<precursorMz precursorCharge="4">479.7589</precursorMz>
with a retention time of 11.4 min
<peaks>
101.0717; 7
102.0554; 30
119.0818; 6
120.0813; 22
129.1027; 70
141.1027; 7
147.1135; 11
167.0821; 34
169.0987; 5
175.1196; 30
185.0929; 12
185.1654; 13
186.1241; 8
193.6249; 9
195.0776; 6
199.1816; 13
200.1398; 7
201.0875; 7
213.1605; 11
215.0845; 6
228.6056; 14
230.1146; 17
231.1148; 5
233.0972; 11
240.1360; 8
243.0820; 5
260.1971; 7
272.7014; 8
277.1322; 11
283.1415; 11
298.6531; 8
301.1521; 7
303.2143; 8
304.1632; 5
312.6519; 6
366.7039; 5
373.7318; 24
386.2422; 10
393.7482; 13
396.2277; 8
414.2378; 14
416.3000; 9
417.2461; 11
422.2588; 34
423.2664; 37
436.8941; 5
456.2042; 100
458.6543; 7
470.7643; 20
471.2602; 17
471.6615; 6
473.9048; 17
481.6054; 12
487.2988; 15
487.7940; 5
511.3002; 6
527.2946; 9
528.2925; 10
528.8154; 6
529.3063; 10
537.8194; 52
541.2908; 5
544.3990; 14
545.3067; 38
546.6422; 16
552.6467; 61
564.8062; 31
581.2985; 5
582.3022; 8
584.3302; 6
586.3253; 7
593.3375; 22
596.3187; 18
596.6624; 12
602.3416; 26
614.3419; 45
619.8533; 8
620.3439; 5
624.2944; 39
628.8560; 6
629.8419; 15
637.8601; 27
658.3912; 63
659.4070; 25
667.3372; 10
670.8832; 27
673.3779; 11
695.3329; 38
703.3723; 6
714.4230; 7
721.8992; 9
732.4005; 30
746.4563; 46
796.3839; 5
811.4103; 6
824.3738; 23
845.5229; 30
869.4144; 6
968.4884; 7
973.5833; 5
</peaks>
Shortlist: {"EMGRPAAETQVSDKIKR": 0.99}
Calculated mass: 1914.9945 Da
Intensity explained: 48%
Cleavages seen: 13 of 16
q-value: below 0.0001
Source protein: Small ribosomal subunit protein eS8 (rps8e, P61300)
Protein positions: 27-43
Taxon: Methanococcus maripaludis
Observed mass: 1915.006 Da
Residues whose order the peaks leave open: E1-M2, G3-R4, S12-D13
Ions assigned: y1 175.12; y2 303.21; y3 416.30; y4 544.40; y4(2+) 272.70; y6 746.46; y6(2+) 373.73; y7 845.52; y7(2+) 423.27; y8 973.58; y8(2+) 487.30; y9(2+) 537.82; y10(2+) 602.34; y11(2+) 637.86; y12(2+) 673.38; y13(2+) 721.90; y13(3+) 481.61; y15(3+) 552.65; b16(3+) 581.30; y3-NH3(2+) 200.14; y9-H2O(2+) 528.82; y9-NH3(2+) 529.31; y10-H2O(2+) 593.34; y11-H2O(2+) 628.86; b2-H2O 243.08; b4-H2O 456.20; b4-H2O(2+) 228.61; b5-H2O(2+) 277.13; b6-H2O 624.29; b6-H2O(2+) 312.65; b7-H2O 695.33; b8-H2O 824.37; a1 102.06; a2 233.10; internal-PA-CO 141.10; internal-PA 169.10; internal-AE 201.09; internal-TQ 230.11; internal-PAA 240.14; immonium Q 101.07

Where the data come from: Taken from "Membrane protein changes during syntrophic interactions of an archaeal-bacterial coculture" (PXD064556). The study's record names Nitratidesulfovibrio vulgaris str. Hildenborough and Methanococcus maripaludis S2. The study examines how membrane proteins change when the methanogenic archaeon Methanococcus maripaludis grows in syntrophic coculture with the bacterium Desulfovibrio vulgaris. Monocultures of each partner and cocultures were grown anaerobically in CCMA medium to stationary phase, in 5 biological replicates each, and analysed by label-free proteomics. The sample: material: whole cells; medium: CCMA medium, anaerobic, 37 °C; time: stationary phase. Enzyme: trypsin. Peptides were fragmented with HCD and the spectra were recorded on Orbitrap Exploris 480.